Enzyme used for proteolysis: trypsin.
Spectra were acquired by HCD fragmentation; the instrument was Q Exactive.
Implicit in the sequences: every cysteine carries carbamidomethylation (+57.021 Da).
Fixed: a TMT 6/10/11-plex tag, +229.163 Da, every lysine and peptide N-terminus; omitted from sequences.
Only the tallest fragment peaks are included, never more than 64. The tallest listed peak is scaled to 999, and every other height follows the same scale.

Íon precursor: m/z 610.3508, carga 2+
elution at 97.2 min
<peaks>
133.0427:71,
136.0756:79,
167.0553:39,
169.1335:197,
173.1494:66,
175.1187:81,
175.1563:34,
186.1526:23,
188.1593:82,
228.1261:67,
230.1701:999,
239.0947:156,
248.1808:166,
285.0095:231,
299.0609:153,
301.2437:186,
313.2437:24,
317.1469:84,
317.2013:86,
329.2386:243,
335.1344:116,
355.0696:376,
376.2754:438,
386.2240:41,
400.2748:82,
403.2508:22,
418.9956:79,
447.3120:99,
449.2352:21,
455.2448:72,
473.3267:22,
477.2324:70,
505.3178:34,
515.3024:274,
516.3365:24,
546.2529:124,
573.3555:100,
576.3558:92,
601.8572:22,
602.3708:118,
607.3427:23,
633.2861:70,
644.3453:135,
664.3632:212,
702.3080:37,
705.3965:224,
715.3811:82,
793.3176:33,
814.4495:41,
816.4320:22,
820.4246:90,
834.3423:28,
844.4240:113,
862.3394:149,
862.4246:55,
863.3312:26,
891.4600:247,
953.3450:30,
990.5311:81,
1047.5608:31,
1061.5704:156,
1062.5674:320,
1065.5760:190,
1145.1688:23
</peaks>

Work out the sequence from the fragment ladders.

For precursor m/z 610.3508 and charge 2+: neutral mass 1218.687 Da.

y series | from C-terminus | start H2O + H+ (19.018):
y1 376.2754: +357.2576 = K(+229.16)
y2 505.3178: +129.0424 = E
y3 576.3558: +71.0380 = A
y4 705.3965: +129.0407 = E
y5 820.4246: +115.0281 = D
y6 891.4600: +71.0354 = A
The last y ion falls 328.23 short of MH+, which corresponds to V with the terminal +229.16

Start at 1.007 (a proton) and follow the b series from the N-terminus:
b1 329.2386: +328.2313 = V with the terminal +229.16
b2 400.2748: +71.0362 = A
b3 515.3024: +115.0276 = D
b4 644.3453: +129.0429 = E
b5 715.3811: +71.0358 = A
b6 844.4240: +129.0429 = E
Taking water and the last b ion from MH+ leaves 357.26 = K(+229.16)

The peptide matched here is VADEAEK; its mass is calculated as 1218.686 Da.

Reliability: confident, 99%
Annotation:
* 230.1701 = intact tag
* 376.2754 = y1
* 515.3024 = b3
* 891.4600 = y6
* 329.2386 = b1
* 705.3965 = y4
* 301.2437 = a1
* 644.3453 = b4
* 844.4240 = b6
* 576.3558 = y3
* 820.4246 = y5
* 715.3811 = b5
* 400.2748 = b2
* 505.3178 = y2
* 816.4320 = a6